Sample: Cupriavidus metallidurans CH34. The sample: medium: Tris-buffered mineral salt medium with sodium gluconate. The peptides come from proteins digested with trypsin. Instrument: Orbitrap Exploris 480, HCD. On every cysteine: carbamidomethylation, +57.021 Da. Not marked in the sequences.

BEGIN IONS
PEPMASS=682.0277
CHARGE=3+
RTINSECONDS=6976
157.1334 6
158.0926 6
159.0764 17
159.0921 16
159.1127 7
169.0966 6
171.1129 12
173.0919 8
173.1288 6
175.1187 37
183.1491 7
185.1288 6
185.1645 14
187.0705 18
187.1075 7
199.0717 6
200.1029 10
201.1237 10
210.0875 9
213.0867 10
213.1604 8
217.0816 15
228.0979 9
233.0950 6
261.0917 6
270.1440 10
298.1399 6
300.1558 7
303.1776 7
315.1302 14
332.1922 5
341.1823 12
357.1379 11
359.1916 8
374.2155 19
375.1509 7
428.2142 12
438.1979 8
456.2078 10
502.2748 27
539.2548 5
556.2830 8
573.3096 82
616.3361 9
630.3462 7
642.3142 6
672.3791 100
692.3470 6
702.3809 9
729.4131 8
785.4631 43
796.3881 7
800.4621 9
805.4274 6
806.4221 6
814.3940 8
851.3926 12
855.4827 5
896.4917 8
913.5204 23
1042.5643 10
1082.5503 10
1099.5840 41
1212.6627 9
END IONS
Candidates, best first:
- GTSEVSVTAIGEQIVAQAQR (99%)
Mods: none; Formula: C85H146N26O32; Calculated mass: 2043.0596 Da; Precursor mass error: +0.8 ppm; Matched intensity: 79%; Bonds covered: 13 of 19; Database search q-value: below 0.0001; Source protein: Oxidative stress-inducible genes activator (oxyR, Q1LJ62)
Matched peaks: y6 at 672.3791, y5 at 573.3096, y7 at 785.4631, y10 at 1099.5840, y1 at 175.1187, y4 at 502.2748, y8 at 913.5204, y3 at 374.2155, int(GE) at 187.0705, b2 at 159.0764, int(SE) at 217.0816, int(GEQ) at 315.1302, int(IV-CO) at 185.1645, int(IG) at 171.1129, int(IGEQ) at 428.2142, b4-H2O at 357.1379, int(AQ) at 200.1029, b5-H2O at 456.2078, y10-NH3 at 1082.5503, y9 at 1042.5643, int(VT) at 201.1237, y11 at 1212.6627, b3-H2O at 228.0979, int(IV) at 213.1604, int(SVTA) at 359.1916, b9-H2O at 814.3940, y5-NH3 at 556.2830, int(TA) at 173.0919, y8-NH3 at 896.4917, y2 at 303.1776, int(IGE) at 300.1558, int(VS) at 187.1075, int(VS-CO) at 159.1127, b4 at 375.1509, int(SE-H2O) at 199.0717, b7-H2O at 642.3142, int(AI-CO) at 157.1334, int(VT-CO) at 173.1288, int(AI) at 185.1288, int(VS-H2O) at 169.0966, y1-NH3 at 158.0926